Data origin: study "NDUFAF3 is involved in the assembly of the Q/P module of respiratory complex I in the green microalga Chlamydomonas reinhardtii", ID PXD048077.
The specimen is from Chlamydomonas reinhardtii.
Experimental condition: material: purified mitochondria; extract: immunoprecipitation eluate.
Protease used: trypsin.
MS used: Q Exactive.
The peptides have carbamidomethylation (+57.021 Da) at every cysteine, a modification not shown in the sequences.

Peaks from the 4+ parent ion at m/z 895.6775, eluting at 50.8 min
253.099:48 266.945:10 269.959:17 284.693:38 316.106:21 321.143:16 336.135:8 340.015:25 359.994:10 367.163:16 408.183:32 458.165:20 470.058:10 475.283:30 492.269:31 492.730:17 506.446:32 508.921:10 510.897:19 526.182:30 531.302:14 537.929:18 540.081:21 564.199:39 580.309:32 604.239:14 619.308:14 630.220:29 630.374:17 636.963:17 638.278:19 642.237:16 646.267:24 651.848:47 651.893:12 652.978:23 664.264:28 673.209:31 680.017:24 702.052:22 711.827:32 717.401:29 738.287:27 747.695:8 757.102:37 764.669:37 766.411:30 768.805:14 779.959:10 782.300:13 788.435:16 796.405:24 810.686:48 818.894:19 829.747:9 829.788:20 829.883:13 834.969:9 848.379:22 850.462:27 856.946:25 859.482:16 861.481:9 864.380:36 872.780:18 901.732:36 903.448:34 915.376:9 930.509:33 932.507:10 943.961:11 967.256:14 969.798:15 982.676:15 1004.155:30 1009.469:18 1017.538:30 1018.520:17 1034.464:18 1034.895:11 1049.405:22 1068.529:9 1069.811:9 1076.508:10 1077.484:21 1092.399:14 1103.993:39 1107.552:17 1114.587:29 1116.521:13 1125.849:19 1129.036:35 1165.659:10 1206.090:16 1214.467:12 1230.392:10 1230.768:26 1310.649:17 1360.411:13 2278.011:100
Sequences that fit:
1) SQGANPSGSEPGKLPAASQPDDDAPSTSAAASVGWLR	0.90
PTMs: none | Formula: C150H235N45O57 | Share of listed intensity explained: 18% | Cleavages seen: 12 of 36 | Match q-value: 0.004 | Source protein: WW domain-containing protein (CHLRE_09g408700v5, A0A2K3DFH5) | Measured neutral mass: 3578.681 Da
Peak assignments:
b24: 2278.011
y13(2+): 651.848
b23(2+): 1103.993
y9: 930.509
y10: 1017.538
y6: 717.401
b18(2+): 818.894
y5: 630.374
b14: 1310.649
y8: 859.482
y7: 788.435
y4: 531.302
b10: 915.376